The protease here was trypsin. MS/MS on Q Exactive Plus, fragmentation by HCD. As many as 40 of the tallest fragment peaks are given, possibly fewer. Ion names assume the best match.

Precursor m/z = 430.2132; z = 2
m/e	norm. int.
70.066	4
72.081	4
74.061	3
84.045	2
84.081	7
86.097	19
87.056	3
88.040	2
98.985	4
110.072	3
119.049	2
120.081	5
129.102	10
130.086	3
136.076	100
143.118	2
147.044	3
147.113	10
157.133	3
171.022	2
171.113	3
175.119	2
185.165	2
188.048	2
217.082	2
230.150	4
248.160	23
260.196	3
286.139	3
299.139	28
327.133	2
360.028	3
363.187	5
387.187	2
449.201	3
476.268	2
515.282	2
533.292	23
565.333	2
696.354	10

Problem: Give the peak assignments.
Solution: 147.113 -> y1 +K; 248.160 -> y2 +T; 363.187 -> y3 +D; 476.268 -> y4 +L; 533.292 -> y5 +G; 696.354 -> y6 +Y; 327.133 -> b2 +YY; 129.102 -> y1-H2O; 130.086 -> y1-NH3; 230.150 -> y2-H2O; 515.282 -> y5-H2O; 299.139 -> a2; 143.118 -> int GL-CO; 171.113 -> int GL; 217.082 -> int DT; 286.139 -> int GLD; 387.187 -> int GLDT; 449.201 -> int YGLD; 74.061 -> immonium T; 84.081 -> immonium K-NH3; 86.097 -> immonium L/I; 88.040 -> immonium D; 136.076 -> immonium Y

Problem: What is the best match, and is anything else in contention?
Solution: YYGLDTK (0.99)

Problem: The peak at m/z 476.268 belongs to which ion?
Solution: The identity of the m/z 476.268 peak is y4: the last 4 residues (LDTK), charge 1+.

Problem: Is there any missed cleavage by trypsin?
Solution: None were missed.

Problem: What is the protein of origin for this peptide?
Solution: Isoform 2 of Leucine-rich repeat flightless-interacting protein 1 (Lrrfip1, Q3UZ39-2), residues 59 to 65 (not unique: other genes encoding it, 4).